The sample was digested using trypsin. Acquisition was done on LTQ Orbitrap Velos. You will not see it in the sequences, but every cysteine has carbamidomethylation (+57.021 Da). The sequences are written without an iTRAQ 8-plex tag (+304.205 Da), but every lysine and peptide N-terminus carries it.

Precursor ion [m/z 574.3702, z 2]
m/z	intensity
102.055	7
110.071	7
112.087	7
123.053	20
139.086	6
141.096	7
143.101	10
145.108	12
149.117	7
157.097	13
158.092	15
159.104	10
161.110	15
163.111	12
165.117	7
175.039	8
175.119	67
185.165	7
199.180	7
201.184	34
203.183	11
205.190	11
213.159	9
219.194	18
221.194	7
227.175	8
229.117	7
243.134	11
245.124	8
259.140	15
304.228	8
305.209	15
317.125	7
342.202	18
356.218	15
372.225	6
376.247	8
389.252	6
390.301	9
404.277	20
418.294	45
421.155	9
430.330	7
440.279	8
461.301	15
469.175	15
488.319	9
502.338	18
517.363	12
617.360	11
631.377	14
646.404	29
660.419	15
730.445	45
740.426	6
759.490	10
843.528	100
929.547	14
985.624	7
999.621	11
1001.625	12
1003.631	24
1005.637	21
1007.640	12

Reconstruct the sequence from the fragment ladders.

With a charge of 2+, the precursor at m/z 574.3702 amounts to 1146.726 Da as a neutral molecule.

y-ion ladder, read starting at the C-terminus, from H2O plus a proton (19.018):
y1 175.119: +156.101 = R
y3 389.252: +214.133 = a gap that could be L/I + T
y4 502.338: +113.086 = L/I
y5 631.377: +129.039 = E
y6 730.445: +99.068 = V
Subtract the last y ion from the whole peptide (MH+): 417.29 = L/I with the terminal +304.21

Start at 1.007 (a proton) and follow the b series from the N-terminus:
b1 418.294: +417.287 = L/I with the terminal +304.21
b2 517.363: +99.069 = V
b3 646.404: +129.041 = E
b4 759.490: +113.086 = L/I
Taking water and the last b ion from MH+ leaves 370.23 = a gap, not read here

Putting the steps together: LVEL{214.133}R. This is not a full sequence. Mass does not tell L from I, so L stands for either.

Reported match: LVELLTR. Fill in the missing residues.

214.133: LT, 214.132 by calculation
The peptide's calculated mass is 1146.728 Da.

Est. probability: 90%
Peaks accounted for: y1 175.119, y3 389.252, y4 502.338, y5 631.377, y6 730.445, b1 418.294, b2 517.363, b3 646.404, b4 759.490, y1-NH3 158.092, y2-NH3 259.140, y3-NH3 372.225, a1 390.301, internal VEL 342.202, internal ELL 356.218, Imm-E 102.055, Imm-R-NH3 112.087